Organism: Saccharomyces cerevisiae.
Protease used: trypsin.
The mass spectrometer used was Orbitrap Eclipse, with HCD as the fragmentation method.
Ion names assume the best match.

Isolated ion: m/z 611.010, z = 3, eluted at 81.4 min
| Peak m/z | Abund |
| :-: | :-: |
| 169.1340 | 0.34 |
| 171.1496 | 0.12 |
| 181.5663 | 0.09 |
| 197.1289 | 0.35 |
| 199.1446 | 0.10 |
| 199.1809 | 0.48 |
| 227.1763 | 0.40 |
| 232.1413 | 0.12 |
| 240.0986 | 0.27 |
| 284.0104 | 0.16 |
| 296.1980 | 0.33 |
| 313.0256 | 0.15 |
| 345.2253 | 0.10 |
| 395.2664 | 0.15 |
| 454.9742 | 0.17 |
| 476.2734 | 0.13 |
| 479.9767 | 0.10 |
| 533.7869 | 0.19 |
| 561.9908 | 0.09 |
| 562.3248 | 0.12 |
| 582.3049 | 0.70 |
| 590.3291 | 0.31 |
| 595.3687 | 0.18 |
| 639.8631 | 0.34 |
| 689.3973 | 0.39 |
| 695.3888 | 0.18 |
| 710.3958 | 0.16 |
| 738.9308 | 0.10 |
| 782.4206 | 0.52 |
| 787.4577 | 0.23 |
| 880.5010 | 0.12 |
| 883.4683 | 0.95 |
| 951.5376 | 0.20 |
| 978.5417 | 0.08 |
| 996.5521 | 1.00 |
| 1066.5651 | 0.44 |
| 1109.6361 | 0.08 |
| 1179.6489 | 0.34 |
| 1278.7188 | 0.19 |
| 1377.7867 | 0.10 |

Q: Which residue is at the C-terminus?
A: Arginine, R.

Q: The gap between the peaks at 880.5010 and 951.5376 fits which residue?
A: Gap 71.0366: alanine (A), residue mass 71.0371.

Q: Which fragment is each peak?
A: [(232.1413, "y2"), (240.0986, "b2-H2O"), (296.1980, "int(PVV)"), (345.2253, "y3"), (395.2664, "int(PVVV)"), (476.2734, "y8^2+"), (533.7869, "y9^2+"), (590.3291, "y10^2+"), (595.3687, "y5"), (639.8631, "y11^2+"), (689.3973, "y12^2+"), (710.3958, "y6"), (738.9308, "y13^2+"), (787.4577, "y14^2+"), (880.5010, "y7"), (951.5376, "y8"), (1066.5651, "y9"), (1179.6489, "y10"), (1278.7188, "y11"), (1377.7867, "y12")]

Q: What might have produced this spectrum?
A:
#1 (ac)-SQPVVVIDAK(ac)DHLLGR | 99%